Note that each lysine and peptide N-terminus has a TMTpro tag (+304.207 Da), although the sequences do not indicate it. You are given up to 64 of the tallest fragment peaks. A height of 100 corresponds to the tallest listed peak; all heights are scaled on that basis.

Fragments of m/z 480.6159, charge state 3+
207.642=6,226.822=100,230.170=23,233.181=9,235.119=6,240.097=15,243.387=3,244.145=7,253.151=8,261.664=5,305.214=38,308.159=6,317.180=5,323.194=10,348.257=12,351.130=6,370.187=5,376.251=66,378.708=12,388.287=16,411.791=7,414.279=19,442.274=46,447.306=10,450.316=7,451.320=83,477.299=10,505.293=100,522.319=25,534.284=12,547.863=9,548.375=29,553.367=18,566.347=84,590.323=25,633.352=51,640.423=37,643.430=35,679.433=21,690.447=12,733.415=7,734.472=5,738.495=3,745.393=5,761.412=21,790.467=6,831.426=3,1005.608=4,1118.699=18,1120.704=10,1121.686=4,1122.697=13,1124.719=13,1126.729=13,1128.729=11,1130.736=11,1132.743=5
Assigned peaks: y(1)+ +K at 451.320 | y(2)+ +D at 566.347 | y(3)+ +L at 679.433 | b(1)+ +A at 376.251 | b(2)+ +E at 505.293 | b(3)+ +Q at 633.352 | b(4)+ +Q at 761.412 | y(4)-NH3+ at 790.467 | a(1)+ at 348.257 | a(2)+ at 477.299 | a(4)+ at 733.415 | tag ion at 305.214
Proposed peptide: AEQQLDK, 99%
Modifications: only the fixed ones
Precursor error: -1.3 ppm
Matched intensity: 43%
Backbone bonds with an ion: 6 of 6
Observed mass: 1438.826 Da
Order not fixed by the main ion series: none

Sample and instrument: Cleaved with trypsin. These spectra were measured on Orbitrap Fusion Lumos.